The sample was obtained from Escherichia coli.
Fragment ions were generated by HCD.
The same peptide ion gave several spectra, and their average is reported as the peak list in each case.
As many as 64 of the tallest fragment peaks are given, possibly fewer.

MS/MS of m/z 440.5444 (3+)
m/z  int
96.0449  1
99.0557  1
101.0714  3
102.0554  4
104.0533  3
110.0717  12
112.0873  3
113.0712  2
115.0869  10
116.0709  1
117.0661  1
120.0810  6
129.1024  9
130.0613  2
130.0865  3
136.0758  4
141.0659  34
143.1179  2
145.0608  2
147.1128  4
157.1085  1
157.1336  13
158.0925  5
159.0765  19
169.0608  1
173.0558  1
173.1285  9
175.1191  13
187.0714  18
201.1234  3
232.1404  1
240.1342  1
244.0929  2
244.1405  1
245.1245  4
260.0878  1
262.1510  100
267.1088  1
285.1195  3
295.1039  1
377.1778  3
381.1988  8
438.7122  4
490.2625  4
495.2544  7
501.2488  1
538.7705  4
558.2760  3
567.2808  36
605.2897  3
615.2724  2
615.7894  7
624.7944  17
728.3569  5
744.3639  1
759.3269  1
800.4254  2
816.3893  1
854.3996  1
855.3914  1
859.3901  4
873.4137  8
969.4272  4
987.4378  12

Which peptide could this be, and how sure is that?
ADGSLDRDLDSR
Chance of being right: 99%
Not ruled out: nothing close

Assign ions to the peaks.
imm. R-NH3 (112.0873); int. GS-CO (117.0661); int. GS (145.0608); y1-H2O (157.1085); y1-NH3 (158.0925); a2 (159.0765); b2-H2O (169.0608); int. DG (173.0558); int. SL-CO (173.1285); y1 (175.1191); b2 (187.0714); int. SL (201.1234); b3 (244.0929); y2-H2O (244.1405); y2-NH3 (245.1245); int. DGS (260.0878); y2 (262.1510); y3 (377.1778); y6++ (381.1988); y7++ (438.7122); y4 (490.2625); y8++ (495.2544); y9++ (538.7705); y10-H2O++ (558.2760); y10++ (567.2808); y5 (605.2897); y11-H2O++ (615.7894); y11++ (624.7944); y6-NH3 (744.3639); y7-NH3 (859.3901)

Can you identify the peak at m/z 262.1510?
The ion y2 accounts for m/z 262.1510: the last 2 residues (SR), charge 1+.

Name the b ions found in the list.
b2 and b3.

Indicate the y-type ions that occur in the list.
y1, y2, y3, y4, y5, y6, y7, y8, y9, y10 and y11.